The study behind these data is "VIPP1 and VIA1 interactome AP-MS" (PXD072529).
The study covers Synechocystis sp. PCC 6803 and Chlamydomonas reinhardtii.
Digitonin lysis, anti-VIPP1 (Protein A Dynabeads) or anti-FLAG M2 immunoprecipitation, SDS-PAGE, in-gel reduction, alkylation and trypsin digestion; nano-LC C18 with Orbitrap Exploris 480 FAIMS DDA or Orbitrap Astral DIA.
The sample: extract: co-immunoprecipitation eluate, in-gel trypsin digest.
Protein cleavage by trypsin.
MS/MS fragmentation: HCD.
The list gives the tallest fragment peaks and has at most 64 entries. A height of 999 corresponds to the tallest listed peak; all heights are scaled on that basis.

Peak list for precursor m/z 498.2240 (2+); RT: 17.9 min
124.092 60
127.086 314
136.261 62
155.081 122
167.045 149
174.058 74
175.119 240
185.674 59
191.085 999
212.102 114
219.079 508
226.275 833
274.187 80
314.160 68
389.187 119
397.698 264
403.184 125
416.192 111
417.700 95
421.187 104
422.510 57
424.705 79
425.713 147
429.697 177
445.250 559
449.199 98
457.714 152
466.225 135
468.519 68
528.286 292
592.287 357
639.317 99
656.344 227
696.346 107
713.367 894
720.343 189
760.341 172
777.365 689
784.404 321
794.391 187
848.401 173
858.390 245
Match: M[Oxidation]AGQM[Oxidation]GNVR - very strong, 99%
Modifications: oxidation on M1 and oxidation on M5
Molecular formula: C37H66N14O14S2
Error: +1.0 ppm
Share of listed intensity explained: 64%
Fragment assignments: 175.119: y1, 274.187: y2, 445.250: y4, 592.287: y5, 720.343: y6, 777.365: y7, 389.187: y7^2+, 848.401: y8, 424.705: y8^2+, 219.079: b2, 528.286: y5-CH4SO, 656.344: y6-CH4SO, 713.367: y7-CH4SO, 760.341: y7-NH3, 784.404: y8-CH4SO, 416.192: y8-NH3^2+, 155.081: b2-CH4SO, 212.102: b3-CH4SO, 191.085: a2, 466.225: p-CH4SO^2+